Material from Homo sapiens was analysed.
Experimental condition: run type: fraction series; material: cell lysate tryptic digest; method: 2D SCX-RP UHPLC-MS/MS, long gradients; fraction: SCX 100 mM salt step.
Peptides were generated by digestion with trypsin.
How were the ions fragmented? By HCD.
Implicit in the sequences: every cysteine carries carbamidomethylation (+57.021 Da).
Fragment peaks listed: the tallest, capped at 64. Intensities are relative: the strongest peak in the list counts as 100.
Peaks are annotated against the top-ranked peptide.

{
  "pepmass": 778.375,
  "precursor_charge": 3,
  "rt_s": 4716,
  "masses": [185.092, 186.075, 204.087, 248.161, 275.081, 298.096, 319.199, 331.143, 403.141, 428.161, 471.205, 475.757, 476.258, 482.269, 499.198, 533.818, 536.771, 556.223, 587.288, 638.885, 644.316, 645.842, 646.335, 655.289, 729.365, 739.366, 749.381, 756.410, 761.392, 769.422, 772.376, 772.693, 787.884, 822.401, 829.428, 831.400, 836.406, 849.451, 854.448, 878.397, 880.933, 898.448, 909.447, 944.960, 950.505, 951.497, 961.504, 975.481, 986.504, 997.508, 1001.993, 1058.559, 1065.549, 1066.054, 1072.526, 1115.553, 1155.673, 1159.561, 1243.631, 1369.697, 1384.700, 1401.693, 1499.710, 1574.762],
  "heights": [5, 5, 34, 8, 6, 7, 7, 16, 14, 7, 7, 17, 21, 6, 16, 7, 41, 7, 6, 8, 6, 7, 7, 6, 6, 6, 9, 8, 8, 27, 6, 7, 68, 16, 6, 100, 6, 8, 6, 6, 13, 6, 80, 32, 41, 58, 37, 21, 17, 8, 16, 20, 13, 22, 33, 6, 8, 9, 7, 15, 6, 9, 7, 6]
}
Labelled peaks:
- 185.092: internal SP
- 248.161: y2
- 275.081: internal CN
- 298.096: internal HC
- 319.199: y3
- 331.143: b3
- 403.141: internal GCNA
- 428.161: b4-NH3
- 499.198: b5-NH3
- 556.223: b6-NH3
- 655.289: b7-NH3
- 739.366: y13^2
- 772.376: prec-H2O^3
- 772.693: prec-NH3^3
- 787.884: y14^2
- 822.401: y15-H2O^2
- 831.400: y15^2
- 849.451: y8
- 880.933: y16^2
- 909.447: y17^2
- 944.960: y18^2
- 986.504: y9
- 1001.993: y19^2
- 1115.553: y10
- 1574.762: y14
Peptide matches:
1) LGCNAGVSPSFQQ[Deamidated]HCVASLATK: probable, 90%
2) LGCNAGVSPSFQ[Deamidated]QHCVASLATK: unlikely, 5%
Mods: deamidation on Q13 | Share of listed intensity explained: 46% | Backbone bonds with an ion: 12 of 21 | From protein: Inositol-tetrakisphosphate 1-kinase (ITPK1, Q13572) | Location: 389-410 | Organism: Homo sapiens | Stretches of unproven order: L1-C3, S10-Q12, C15-L19, T21-K22